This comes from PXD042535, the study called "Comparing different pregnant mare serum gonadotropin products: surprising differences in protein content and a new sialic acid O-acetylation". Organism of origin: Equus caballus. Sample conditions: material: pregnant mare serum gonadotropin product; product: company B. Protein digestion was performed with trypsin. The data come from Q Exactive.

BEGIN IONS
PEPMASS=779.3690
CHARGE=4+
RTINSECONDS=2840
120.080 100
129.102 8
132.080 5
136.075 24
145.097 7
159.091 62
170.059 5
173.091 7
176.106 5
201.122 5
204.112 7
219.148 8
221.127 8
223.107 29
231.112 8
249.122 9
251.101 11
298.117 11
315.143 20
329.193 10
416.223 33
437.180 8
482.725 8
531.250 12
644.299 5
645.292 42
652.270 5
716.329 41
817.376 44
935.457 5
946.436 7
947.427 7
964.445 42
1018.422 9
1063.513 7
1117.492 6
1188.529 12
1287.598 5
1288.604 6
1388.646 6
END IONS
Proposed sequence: SYWQSLGISPFH(+57.02)EYAEVVFTANDSGPR (prob. 30%)
Neutral mass: 3113.447 Da
Assignments: imm F = 120.080 | imm Y = 136.075 | internal TA-CO = 145.097 | imm W = 159.091 | internal TA = 173.091 | internal SL = 201.122 | internal FT-CO = 221.127 | a2 = 223.107 | internal FT-H2O = 231.112 | internal FT = 249.122 | b2 = 251.101 | internal WQ = 315.143 | y3 = 329.193 | y4 = 416.223 | b3 = 437.180 | y9++ = 482.725 | y5 = 531.250 | y6 = 645.292 | b5 = 652.270 | y7 = 716.329 | y8 = 817.376 | b8 = 935.457 | y9-H2O = 946.436 | y9 = 964.445 | y10 = 1063.513